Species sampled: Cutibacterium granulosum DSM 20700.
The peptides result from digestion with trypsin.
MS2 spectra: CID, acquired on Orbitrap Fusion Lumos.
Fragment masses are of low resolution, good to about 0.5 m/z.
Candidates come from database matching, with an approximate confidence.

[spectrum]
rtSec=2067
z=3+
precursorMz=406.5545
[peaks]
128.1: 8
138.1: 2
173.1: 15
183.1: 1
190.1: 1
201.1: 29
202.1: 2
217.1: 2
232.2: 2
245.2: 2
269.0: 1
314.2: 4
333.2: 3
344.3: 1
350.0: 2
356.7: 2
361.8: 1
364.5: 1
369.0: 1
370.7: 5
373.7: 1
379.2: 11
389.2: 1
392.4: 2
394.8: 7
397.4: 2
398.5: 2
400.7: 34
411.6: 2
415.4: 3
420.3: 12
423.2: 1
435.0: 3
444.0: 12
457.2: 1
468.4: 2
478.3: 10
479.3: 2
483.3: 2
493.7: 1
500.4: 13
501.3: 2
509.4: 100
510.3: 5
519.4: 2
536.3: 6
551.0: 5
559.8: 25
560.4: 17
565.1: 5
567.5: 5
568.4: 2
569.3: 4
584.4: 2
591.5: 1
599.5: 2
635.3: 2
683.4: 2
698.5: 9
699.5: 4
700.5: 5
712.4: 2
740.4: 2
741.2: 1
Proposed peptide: VTMGHTLVFGR, 99%
Modifications: none; Chemical formula: C54H88N16O14S; Bond coverage: 6 of 10; Precursor neutral mass: 1216.642 Da; Residues whose order the peaks leave open: H5-L7, F9-R11
Peaks accounted for:
173.1: a2
201.1: b2
370.7: b7++
379.2: y3
400.7: parent-H2O+++
415.4: y7++
420.3: b8++
444.0: y8++
478.3: y4
479.3: y4 isotope
500.4: y9-H2O++
509.4: y9++
559.8: y10++